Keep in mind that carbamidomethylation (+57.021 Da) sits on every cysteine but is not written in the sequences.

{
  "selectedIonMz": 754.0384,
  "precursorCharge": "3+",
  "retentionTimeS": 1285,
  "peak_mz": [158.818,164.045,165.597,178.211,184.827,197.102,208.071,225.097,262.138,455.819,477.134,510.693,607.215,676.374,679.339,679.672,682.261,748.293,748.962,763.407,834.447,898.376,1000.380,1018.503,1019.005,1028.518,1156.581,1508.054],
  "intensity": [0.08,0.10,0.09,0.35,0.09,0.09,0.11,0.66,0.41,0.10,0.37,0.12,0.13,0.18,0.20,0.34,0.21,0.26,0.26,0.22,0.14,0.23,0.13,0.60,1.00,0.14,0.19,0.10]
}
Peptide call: SHPGGGDHVFIQGHASPGIYAR (prob. 90%)
PTMs: none; Chemical formula: C100H146N32O29; Theoretical neutral mass: 2259.0933 Da; Mass error: +0.0 ppm; Explained intensity: 54%; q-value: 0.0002; Protein match: Pyruvate dehydrogenase E1 component (aceE, A0R0B0); Observed mass: 2259.093 Da; Order taken from the database: S1-H2, P3-I11, G13-H14, P17-R22
Fragment ions:
a2: 197.102
b2: 225.097
y6: 676.374
y20^3: 679.339
y20^3 iso1: 679.672
y7: 763.407
y8: 834.447
y20^2: 1018.503
y20^2 iso1: 1019.005
y10: 1028.518
y11: 1156.581

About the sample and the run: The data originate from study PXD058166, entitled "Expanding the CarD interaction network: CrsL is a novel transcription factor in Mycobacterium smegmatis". Organism of origin: Mycolicibacterium smegmatis. The sample: material: cells; genotype: wild type (untagged); time: stationary phase (24 h); medium: Middlebrook 7H9 with 0.2% glycerol and 0.05% Tween 80; extract: anti-FLAG immunoprecipitation eluate. The digest was prepared with trypsin. The mass spectrometer used was Orbitrap Fusion Lumos, with HCD as the fragmentation method.